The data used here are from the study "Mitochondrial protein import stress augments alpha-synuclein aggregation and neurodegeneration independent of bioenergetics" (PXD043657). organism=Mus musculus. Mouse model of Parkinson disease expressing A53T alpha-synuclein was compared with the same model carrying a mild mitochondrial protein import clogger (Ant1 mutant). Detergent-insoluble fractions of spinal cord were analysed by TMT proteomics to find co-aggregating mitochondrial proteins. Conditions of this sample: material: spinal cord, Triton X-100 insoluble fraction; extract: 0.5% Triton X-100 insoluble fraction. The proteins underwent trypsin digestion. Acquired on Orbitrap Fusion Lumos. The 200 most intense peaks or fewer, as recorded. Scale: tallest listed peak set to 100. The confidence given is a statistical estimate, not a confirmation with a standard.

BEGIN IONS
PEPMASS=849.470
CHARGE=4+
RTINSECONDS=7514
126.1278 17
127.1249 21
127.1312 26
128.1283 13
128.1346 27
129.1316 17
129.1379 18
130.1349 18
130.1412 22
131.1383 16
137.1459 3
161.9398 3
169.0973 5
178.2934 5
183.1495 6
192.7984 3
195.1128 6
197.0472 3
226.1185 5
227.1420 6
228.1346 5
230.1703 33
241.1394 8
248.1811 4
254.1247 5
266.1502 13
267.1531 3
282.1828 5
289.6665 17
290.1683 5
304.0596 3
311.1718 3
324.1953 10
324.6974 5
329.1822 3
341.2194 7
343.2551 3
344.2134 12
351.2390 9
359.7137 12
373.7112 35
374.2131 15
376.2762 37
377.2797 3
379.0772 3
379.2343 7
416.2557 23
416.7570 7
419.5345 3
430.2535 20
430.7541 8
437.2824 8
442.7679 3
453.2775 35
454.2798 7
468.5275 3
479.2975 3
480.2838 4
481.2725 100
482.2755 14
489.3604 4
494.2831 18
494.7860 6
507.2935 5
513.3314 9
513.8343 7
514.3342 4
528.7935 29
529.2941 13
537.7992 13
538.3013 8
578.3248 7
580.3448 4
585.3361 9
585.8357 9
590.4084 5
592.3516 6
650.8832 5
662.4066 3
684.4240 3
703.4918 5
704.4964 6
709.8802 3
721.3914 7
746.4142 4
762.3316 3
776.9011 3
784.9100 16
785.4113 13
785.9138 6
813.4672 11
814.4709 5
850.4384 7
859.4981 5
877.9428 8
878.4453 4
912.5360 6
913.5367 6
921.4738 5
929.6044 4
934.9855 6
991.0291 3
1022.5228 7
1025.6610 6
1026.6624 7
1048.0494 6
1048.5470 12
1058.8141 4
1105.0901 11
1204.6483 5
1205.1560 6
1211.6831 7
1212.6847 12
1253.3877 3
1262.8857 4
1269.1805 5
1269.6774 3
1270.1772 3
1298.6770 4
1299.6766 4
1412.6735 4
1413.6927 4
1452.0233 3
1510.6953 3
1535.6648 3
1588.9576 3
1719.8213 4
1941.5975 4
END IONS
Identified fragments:
481.2725,b3
376.2762,y1
453.2775,a3
373.7112,b6++
230.1703,cleaved tag
528.7935,b9-H2O++
128.1346,reporter ion
127.1312,reporter ion
130.1412,reporter ion
127.1249,reporter ion
430.2535,b7++
130.1349,reporter ion
129.1379,reporter ion
494.2831,b8++
129.1316,reporter ion
126.1278,reporter ion
289.6665,b4++
784.9100,y11++
131.1383,reporter ion
374.2131,b6++ 13C
482.2755,b3 13C
266.1502,int(PPA)
529.2941,b9-H2O++ 13C
128.1283,reporter ion
537.7992,b9++
785.4113,y11++ 13C
1048.5470,y16++ 13C
344.2134,b2
585.3361,b10-H2O++
585.8357,b10-H2O++ 13C
877.9428,y13++
241.1394,b3++
430.7541,b7++ 13C
538.3013,b9++ 13C
379.2343,int(PPAI)
578.3248,b4
721.3914,y4
1022.5228,y7
454.2798,a3 13C
341.2194,int(LIN)
494.7860,b8++ 13C
592.3516,y3
195.1128,int(PP)
785.9138,y11++ 13C2
1205.1560,y19++ 13C
1048.0494,y16++
228.1346,int(IN)
650.8832,b11++
921.4738,y6
1204.6483,y19++
169.0973,int(PA)
507.2935,int(PPAIQ)
290.1683,b4++ 13C
859.4981,b7
282.1828,int(PAI)
1299.6766,y9 13C
1298.6770,y9
746.4142,b6
878.4453,y13++ 13C
991.0291,y15++
329.1822,int(IQS)
377.2797,y1 13C
267.1531,int(PPA) 13C
311.1718,int(IQS-H2O)
First choice: (+229.16)-GGHPPAIQSLINLLADNRYLTAEETDK(+229.16), secure
Modified residues: a TMT 6/10/11-plex tag on the N-terminus and a TMT 6/10/11-plex tag on K27 | Calculated mass: 3393.8298 Da | Explained intensity: 71% | Backbone bonds with an ion: 17 of 26 | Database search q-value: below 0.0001 | From protein: Nuclear receptor coactivator 5 (Ncoa5, Q91W39) | Location: 336-362 | Neutral mass: 3393.851 Da | Order taken from the database: G1-G2, P5-A6, A15-D16, N17-R18, Y19-L20, A22-E23, T25-D26